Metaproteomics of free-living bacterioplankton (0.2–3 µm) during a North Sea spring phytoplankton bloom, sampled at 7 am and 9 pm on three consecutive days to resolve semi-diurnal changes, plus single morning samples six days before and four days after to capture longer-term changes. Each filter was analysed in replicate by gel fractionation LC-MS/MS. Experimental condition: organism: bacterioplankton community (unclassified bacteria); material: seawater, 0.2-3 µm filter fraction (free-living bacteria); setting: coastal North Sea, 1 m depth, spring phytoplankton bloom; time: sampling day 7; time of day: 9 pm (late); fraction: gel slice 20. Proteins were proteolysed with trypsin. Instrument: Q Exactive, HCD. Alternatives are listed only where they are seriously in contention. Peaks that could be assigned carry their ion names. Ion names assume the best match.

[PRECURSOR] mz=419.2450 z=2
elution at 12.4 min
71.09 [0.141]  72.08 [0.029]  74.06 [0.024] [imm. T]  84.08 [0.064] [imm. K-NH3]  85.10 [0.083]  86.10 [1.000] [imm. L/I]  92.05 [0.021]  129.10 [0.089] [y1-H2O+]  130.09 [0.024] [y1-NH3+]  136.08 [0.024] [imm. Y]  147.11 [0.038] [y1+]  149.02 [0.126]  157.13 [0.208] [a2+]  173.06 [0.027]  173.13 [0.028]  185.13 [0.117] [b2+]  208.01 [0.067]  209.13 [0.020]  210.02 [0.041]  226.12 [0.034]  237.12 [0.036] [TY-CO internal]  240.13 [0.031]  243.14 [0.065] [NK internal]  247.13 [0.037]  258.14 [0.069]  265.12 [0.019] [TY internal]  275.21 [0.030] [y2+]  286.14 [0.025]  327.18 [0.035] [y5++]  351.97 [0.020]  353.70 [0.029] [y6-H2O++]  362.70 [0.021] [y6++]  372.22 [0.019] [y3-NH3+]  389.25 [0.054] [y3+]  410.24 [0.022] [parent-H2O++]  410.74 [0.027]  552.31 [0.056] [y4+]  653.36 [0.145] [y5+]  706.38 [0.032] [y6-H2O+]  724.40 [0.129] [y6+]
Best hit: LATYNKK
Conf.: high, 99%
Close rivals: none found
PTMs: none
Formula: C38H64N10O11
Explained intensity: 73%
Backbone bonds with an ion: 6 of 6
Precursor neutral mass: 836.475 Da